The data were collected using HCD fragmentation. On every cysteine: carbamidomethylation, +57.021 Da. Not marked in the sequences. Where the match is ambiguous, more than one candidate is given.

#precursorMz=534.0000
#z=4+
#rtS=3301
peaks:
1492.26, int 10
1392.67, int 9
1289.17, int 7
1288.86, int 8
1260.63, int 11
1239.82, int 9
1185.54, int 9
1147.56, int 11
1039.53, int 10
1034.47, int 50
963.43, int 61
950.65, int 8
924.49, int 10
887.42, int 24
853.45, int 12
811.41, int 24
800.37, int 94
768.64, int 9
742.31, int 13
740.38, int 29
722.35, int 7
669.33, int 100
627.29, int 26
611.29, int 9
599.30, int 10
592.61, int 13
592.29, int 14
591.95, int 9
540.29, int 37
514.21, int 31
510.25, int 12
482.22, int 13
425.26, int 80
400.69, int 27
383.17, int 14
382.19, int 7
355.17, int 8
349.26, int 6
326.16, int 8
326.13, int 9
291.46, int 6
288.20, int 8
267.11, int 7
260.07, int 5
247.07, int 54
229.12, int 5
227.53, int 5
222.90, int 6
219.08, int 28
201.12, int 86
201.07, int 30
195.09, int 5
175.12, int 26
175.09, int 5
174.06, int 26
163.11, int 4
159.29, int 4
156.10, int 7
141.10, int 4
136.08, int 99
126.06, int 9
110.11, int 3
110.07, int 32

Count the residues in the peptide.
It contains 18 residues.

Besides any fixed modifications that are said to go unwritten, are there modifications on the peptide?
Modifications to report: none.

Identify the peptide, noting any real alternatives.
1) MDISTGHMILAYMEDHLR 90%

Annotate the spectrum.
110.07 imm. H, 136.08 imm. Y, 175.12 y1, 195.09 int. GH, 201.12 int. IS, 219.08 a2, 229.12 int. DI, 247.07 b2, 288.20 y2, 326.13 int. GHM, 326.16 y5-H2O²⁺, 382.19 int. HMI, 383.17 int. STGH, 400.69 y6²⁺, 425.26 y3, 482.22 y7²⁺, 510.25 y12³⁺, 540.29 y4, 591.95 y15³⁺, 592.29 y15³⁺ isotope, 669.33 y5, 742.31 b7, 800.37 y6, 887.42 y15²⁺, 963.43 y7, 1034.47 y8, 1147.56 y9, 1260.63 y10

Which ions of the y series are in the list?
y1, y2, y3, y4, y5, y6, y7, y8, y9, y10, y12 and y15.

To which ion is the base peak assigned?
The annotation at m/z 669.33 is y5, which stands for the last 5 residues (EDHLR), charge 1+.

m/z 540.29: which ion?
The peak at m/z 540.29 is assigned to y4, which represents the last 4 residues (DHLR), charge 1+.

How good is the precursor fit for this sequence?
By calculation the m/z is 534.0036, which means an error of -6.7 ppm.